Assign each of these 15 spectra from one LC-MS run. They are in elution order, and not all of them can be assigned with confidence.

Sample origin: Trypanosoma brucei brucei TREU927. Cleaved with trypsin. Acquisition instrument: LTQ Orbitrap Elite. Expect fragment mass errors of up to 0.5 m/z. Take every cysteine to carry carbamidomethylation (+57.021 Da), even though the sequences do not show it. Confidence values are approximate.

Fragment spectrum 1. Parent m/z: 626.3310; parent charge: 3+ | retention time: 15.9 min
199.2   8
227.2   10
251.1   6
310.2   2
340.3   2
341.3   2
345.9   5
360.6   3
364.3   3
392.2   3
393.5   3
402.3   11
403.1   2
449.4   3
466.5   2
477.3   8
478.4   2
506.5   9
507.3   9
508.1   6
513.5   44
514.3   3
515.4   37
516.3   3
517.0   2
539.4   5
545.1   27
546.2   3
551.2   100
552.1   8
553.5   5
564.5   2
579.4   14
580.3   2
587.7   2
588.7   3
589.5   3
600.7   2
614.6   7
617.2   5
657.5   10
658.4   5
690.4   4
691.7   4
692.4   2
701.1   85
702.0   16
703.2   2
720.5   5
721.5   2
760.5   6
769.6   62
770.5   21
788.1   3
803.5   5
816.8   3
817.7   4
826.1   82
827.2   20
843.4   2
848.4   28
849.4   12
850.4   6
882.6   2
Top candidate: LILHSRPPN[Deamidated]GSCAGLQR, high
PTMs: deamidation on N9
Annotation: 199.2 = a2 | 227.2 = b2 | 340.3 = b3 | 477.3 = b4 | 478.4 = b4 M+1 | 506.5 = b9-18(2+) | 513.5 = y14(3+) | 515.4 = b9(2+) | 545.1 = y15-18(3+) | 551.2 = y15(3+) | 564.5 = b5 | 579.4 = y11(2+) | 657.5 = y12(2+) | 701.1 = y13(2+) | 720.5 = b6 | 721.5 = b6 M+1 | 769.6 = y14(2+) | 788.1 = b15(2+) | 826.1 = y15(2+) | 848.4 = y8 | 849.4 = y8 M+1

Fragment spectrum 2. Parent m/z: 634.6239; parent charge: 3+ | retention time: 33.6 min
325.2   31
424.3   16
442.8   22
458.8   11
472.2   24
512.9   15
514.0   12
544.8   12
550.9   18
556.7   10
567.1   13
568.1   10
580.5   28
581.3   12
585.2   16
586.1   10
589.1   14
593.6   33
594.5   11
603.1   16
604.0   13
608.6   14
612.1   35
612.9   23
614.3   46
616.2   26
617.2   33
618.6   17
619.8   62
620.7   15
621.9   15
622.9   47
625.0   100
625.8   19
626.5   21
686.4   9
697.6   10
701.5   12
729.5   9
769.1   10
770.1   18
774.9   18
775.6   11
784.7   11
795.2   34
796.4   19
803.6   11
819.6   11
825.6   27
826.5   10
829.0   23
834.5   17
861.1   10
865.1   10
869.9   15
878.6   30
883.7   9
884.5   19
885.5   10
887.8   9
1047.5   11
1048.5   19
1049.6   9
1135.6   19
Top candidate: YAEHDFDTTSPAVLAVK with a calcium ion in place of two protons (+37.947 Da) (unlocalised), high
Annotation: 458.8 = b7(2+) | 625.0 = y12(2+) | 697.6 = y7 | 701.5 = y13(2+) | 770.1 = y14(2+) | 829.0 = b15(2+) | 834.5 = y15(2+) | 878.6 = b16(2+)

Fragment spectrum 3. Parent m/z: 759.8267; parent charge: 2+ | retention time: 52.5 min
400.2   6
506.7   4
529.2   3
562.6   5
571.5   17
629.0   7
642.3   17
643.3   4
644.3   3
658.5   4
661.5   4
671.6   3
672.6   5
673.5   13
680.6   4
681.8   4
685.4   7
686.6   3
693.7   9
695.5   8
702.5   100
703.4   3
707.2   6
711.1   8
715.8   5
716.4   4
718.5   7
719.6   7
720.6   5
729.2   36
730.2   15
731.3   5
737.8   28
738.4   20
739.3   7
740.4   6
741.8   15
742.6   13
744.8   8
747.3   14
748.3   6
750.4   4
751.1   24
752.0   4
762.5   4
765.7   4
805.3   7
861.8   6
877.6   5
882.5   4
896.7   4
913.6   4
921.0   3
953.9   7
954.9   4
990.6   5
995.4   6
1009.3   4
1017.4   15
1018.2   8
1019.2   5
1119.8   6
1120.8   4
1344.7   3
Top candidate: DFDELDTAWTQR + a sodium ion in place of a proton (+21.982 Da) (site open), high
Annotation: 400.2 = b3 | 529.2 = b4 | 642.3 = b5 | 661.5 = y5 | 702.5 = y11(2+) | 729.2 = a6 | 751.1 = precursor-18(2+) | 762.5 = y6 | 990.6 = y8 | 1344.7 = b11

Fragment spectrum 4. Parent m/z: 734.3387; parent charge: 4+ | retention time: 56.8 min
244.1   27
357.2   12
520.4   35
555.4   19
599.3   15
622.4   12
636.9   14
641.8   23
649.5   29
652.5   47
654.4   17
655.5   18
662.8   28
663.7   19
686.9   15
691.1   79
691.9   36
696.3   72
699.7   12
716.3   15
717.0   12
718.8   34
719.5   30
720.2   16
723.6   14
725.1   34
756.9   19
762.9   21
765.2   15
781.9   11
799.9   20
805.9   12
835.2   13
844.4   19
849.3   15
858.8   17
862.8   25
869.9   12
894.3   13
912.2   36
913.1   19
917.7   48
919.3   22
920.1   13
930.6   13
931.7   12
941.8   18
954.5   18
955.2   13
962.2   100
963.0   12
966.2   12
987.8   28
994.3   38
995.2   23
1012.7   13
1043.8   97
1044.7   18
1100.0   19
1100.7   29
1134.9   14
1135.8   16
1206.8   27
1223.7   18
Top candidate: LADDDVADVLPPEHGQLVYLSEDETR + a calcium ion in place of two protons (+37.947 Da) (site open), very low
Annotation: 520.4 = y4 | 649.5 = y5 | 720.2 = b7-18 | 756.9 = y20(3+) | 835.2 = b8-18 | 849.3 = y7 | 912.2 = b17(2+) | 917.7 = y24(3+) | 962.2 = b18(2+) | 1043.8 = b19(2+) | 1100.0 = b20(2+) | 1134.9 = y20(2+) or b21-18(2+)

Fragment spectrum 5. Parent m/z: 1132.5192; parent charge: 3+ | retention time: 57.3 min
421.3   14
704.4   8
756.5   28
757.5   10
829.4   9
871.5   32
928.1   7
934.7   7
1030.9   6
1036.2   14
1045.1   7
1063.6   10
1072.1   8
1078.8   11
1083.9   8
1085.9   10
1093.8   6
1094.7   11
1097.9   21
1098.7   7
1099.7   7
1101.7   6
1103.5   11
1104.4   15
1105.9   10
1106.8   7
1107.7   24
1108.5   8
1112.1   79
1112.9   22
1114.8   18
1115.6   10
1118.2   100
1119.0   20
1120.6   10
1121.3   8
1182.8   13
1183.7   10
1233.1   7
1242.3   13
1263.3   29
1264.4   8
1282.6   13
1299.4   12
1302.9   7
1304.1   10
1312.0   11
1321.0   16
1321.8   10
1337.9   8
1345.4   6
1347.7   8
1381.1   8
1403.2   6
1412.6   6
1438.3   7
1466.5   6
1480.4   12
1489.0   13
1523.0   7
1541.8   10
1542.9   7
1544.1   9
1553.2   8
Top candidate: unassigned

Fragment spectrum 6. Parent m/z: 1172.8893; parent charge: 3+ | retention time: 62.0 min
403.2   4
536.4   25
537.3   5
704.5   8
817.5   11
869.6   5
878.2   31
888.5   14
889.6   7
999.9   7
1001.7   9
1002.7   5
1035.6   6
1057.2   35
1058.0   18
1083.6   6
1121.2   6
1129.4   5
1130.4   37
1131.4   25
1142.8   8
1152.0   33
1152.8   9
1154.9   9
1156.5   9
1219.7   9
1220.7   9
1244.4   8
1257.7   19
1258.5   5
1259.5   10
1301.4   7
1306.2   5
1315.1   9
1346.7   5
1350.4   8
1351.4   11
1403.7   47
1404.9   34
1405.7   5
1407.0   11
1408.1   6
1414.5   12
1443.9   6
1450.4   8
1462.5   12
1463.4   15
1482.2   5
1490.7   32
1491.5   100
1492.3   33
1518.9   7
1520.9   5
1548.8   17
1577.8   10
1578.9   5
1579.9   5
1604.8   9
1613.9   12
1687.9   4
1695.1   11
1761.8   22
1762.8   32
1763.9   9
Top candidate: not identified

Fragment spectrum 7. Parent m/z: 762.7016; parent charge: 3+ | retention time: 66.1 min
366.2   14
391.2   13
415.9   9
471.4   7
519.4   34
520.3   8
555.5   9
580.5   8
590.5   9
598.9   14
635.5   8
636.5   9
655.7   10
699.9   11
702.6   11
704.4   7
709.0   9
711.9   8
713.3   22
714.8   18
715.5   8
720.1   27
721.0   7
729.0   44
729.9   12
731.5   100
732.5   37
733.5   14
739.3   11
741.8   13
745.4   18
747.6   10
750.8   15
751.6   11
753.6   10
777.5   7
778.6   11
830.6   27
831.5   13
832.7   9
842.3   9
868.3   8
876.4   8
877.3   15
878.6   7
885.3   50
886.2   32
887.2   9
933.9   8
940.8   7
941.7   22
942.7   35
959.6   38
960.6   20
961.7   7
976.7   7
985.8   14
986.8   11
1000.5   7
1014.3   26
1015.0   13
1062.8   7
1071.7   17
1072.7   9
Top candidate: SGDGSIAEM[Oxidation]LQSLEVPDKPFK + a sodium ion in place of a proton (+21.982 Da) (site open), high
Annotation: 391.2 = y3 | 415.9 = y7(2+) | 519.4 = y4 | 520.3 = y4 M+1 | 555.5 = b11-18(2+) | 580.5 = y10(2+) | 598.9 = b12-18(2+) | 729.0 = b14(2+) | 731.5 = y6 | 732.5 = y6 M+1 | 739.3 = b8 | 778.6 = b15(2+) | 830.6 = y7 | 831.5 = y7 M+1 | 885.3 = y15(2+) | 959.6 = y8 | 960.6 = y8 M+1 | 976.7 = y17-18(2+) | 985.8 = y17(2+) | 1014.3 = y18(2+) | 1062.8 = y19-18(2+) | 1071.7 = y19(2+) | 1072.7 = y9

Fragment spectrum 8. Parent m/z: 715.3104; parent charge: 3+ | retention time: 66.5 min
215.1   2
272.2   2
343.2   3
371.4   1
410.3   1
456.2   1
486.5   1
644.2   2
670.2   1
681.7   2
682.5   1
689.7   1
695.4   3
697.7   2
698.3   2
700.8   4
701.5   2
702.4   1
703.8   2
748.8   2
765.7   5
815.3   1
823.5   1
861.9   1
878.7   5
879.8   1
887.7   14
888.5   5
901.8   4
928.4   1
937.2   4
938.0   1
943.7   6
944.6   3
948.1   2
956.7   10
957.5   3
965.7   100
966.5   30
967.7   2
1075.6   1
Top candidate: TIGVEDDAFNTFFSETGAGK, carrying a calcium ion in place of two protons (+37.947 Da) at an undetermined site, very low
Annotation: 215.1 = b2 | 343.2 = a4 | 765.7 = y14(2+) | 887.7 = y16(2+) | 937.2 = y17(2+) | 956.7 = y18-18(2+) | 965.7 = y18(2+)

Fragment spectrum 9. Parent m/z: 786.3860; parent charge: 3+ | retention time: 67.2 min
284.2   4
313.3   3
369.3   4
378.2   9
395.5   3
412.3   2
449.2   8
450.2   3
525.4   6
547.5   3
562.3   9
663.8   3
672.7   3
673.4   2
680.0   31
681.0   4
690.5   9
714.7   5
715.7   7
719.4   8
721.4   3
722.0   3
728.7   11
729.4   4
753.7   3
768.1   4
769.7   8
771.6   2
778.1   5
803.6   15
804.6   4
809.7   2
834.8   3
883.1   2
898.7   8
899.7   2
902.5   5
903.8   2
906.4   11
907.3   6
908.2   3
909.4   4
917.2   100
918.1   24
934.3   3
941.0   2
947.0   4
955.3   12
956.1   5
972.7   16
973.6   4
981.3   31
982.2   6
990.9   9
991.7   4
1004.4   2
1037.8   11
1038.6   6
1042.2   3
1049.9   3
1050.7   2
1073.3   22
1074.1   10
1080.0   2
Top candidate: no confident match

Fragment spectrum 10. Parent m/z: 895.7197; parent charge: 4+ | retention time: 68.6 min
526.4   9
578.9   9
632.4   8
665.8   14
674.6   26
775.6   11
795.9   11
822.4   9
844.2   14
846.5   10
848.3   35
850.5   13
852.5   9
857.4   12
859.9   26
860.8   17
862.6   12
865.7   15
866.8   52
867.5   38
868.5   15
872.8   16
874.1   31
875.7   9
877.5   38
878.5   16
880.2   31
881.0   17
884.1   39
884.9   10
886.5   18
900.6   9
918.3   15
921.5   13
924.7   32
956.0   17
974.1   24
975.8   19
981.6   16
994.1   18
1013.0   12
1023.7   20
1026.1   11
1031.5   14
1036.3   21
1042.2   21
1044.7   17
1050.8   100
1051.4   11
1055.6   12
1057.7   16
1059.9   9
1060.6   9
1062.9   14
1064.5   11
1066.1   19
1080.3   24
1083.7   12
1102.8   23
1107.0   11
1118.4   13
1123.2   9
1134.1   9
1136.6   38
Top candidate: TATGVGLNLTAANHVLVVDPWWNPAIEEQAVHR at M+1, high; alternatively TATGVGLN[Deamidated]LTAANHVLVVDPWWNPAIEEQAVHR, very low; alternatively TATGVGLNLTAAN[Deamidated]HVLVVDPWWNPAIEEQAVHR, very low
PTMs: none
Annotation (best match): 866.8 = b18(2+) | 974.1 = y16(2+) | 981.6 = y8 or b11-18 | 1023.7 = y17(2+) | 1050.8 = y28(3+) | 1080.3 = y18(2+) | 1136.6 = y31(3+)

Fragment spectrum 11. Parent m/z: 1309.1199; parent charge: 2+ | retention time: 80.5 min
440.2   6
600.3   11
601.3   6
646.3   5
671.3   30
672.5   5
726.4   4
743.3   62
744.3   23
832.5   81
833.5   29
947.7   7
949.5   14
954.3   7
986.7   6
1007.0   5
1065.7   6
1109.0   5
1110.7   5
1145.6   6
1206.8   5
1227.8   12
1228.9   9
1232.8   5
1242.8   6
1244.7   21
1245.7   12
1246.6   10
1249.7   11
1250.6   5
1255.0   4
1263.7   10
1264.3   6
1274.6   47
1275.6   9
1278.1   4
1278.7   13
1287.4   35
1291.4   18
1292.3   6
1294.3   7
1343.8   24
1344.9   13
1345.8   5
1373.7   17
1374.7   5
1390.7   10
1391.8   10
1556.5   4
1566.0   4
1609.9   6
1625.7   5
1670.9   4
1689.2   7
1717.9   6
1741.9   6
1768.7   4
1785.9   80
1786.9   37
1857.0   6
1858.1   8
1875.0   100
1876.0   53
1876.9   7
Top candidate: VAFQCDGTIMEVPISDVMIWQR + a sodium ion in place of a proton (+21.982 Da) (site open), low
Annotation: 726.4 = b6-17 | 743.3 = b6 | 744.3 = b6 M+1 | 832.5 = y6 | 833.5 = y6 M+1 | 947.7 = y7 | 1145.6 = b10 | 1244.7 = y10 | 1245.7 = y10 M+1 | 1274.6 = b11 | 1275.6 = b11 M+1 | 1343.8 = y11 | 1344.9 = y11 M+1 | 1373.7 = b12 | 1374.7 = b12 M+1 | 1670.9 = b15 | 1768.7 = b16-17 | 1785.9 = b16 | 1786.9 = b16 M+1 | 1857.0 = y16-18 | 1875.0 = y16 | 1876.0 = y16 M+1

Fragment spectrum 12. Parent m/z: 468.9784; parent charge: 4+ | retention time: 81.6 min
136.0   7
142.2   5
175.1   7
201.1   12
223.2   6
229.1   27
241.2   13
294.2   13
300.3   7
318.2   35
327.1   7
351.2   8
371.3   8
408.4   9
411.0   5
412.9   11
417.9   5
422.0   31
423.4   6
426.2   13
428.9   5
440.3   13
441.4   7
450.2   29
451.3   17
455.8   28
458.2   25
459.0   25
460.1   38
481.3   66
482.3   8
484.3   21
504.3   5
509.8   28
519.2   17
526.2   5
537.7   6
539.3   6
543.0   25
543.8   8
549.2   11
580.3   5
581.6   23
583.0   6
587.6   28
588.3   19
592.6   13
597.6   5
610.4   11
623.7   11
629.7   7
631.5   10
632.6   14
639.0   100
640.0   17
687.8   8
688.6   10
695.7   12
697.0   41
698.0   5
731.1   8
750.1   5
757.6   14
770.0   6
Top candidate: IDIAALTDELWEYGNK with a sodium ion in place of a proton (+21.982 Da) (unlocalised), high
Annotation: 136.0 = Imm-Y | 201.1 = a2 | 229.1 = b2 | 241.2 = y4(2+) | 318.2 = y3 | 481.3 = y4 | 482.3 = y4 M+1 | 484.3 = b5 | 539.3 = b10(2+) | 588.3 = y9(2+) | 610.4 = y5 | 632.6 = b11(2+) | 639.0 = y10(2+) | 695.7 = y11(2+) | 697.0 = b12(2+) | 731.1 = y12(2+)

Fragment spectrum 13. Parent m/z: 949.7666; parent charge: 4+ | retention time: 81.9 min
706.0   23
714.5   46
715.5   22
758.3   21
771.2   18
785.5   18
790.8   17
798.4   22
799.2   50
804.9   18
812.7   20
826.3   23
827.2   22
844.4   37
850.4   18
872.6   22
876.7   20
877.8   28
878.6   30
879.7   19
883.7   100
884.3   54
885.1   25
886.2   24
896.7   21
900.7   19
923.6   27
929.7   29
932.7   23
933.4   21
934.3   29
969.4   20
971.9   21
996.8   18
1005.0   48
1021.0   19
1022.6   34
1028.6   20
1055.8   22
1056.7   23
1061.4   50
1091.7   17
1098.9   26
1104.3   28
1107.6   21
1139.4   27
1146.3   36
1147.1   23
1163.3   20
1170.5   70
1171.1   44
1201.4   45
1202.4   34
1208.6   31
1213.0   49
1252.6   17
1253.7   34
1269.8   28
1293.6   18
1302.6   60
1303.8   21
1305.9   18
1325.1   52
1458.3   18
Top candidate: RTFQPELLGQAWSVPNKPLLFWGTGVSAVQQALR at M+1, very low; alternatively RTFQPELLGQAWSVPN[Deamidated]KPLLFWGTGVSAVQQALR, very low; alternatively RTFQ[Deamidated]PELLGQAWSVPNKPLLFWGTGVSAVQQALR, very low; alternatively RTFQPELLGQ[Deamidated]AWSVPNKPLLFWGTGVSAVQQALR, very low
Annotation (best match): 714.5 = y6 | 715.5 = y6 M+1 | 785.5 = y7 | 872.6 = y8 or b7 | 1028.6 = y10 | 1091.7 = y20(2+)

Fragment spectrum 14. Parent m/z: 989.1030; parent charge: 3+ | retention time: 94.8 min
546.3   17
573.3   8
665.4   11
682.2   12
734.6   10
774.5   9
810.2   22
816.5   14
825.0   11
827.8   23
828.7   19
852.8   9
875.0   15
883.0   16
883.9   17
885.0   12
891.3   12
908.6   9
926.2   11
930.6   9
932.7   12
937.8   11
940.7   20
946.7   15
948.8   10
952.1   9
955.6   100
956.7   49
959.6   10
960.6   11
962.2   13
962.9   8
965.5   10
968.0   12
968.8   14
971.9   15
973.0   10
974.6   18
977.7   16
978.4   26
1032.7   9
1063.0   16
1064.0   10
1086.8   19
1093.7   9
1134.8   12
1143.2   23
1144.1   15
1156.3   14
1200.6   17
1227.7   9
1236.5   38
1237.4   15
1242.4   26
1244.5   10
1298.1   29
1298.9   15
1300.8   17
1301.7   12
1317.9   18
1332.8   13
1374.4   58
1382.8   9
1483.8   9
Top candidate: not identified

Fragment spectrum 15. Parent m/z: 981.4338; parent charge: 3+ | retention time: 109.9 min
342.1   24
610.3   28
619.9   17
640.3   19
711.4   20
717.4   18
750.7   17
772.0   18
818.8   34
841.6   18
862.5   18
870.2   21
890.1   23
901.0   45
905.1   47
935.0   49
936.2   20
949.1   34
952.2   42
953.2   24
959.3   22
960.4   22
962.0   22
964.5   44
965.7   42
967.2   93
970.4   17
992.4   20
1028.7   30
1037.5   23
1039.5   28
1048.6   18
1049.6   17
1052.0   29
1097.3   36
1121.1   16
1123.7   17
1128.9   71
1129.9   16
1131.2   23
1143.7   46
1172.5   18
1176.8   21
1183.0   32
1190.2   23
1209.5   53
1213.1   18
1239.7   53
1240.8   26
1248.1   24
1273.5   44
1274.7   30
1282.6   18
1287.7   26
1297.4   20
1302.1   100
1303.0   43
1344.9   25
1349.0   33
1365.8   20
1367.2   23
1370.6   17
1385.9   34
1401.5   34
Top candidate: not identified